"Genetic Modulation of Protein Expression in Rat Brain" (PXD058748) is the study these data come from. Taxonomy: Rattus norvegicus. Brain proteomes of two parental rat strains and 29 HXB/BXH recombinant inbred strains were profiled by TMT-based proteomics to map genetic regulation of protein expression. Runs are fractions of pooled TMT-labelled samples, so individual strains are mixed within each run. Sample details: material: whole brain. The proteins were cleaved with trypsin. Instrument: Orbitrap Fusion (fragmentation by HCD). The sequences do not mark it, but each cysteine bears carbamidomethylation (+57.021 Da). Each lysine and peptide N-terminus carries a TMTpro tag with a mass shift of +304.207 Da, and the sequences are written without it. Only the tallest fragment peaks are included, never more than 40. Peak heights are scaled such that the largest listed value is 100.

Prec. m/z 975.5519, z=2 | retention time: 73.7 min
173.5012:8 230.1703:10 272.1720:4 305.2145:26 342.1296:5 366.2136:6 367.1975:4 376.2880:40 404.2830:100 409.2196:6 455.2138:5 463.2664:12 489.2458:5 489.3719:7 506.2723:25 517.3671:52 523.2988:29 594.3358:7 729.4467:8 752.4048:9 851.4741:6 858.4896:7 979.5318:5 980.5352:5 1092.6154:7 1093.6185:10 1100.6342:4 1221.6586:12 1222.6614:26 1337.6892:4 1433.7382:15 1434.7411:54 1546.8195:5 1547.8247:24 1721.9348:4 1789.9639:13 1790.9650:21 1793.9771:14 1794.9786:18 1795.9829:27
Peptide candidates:
  VLPDELQVSAAPPGPR | 99%
Mods: only the fixed ones
Theoretical neutral mass: 1949.0907 Da
Bond coverage: 10 of 15
Observed mass: 1949.089 Da
What each peak is:
173.5012 8 unassigned
230.1703 10 unassigned
272.1720 4 y2+
305.2145 26 cleaved tag
342.1296 5 internal PDE
366.2136 6 unassigned
367.1975 4 unassigned
376.2880 40 a1+
404.2830 100 b1+
409.2196 6 y4-NH3+
455.2138 5 internal LPDE
463.2664 12 unassigned
489.2458 5 unassigned
489.3719 7 a2+
506.2723 25 y5-NH3+
517.3671 52 b2+
523.2988 29 y5+
594.3358 7 y6+
729.4467 8 b4+
752.4048 9 y8+
851.4741 6 y9+
858.4896 7 b5+
979.5318 5 y10+
980.5352 5 y10+ iso1
1092.6154 7 y11+
1093.6185 10 y11+ iso1
1100.6342 4 unassigned
1221.6586 12 y12+
1222.6614 26 unassigned
1337.6892 4 unassigned
1433.7382 15 y14+
1434.7411 54 unassigned
1546.8195 5 y15+
1547.8247 24 unassigned
1721.9348 4 unassigned
1789.9639 13 unassigned
1790.9650 21 unassigned
1793.9771 14 unassigned
1794.9786 18 unassigned
1795.9829 27 unassigned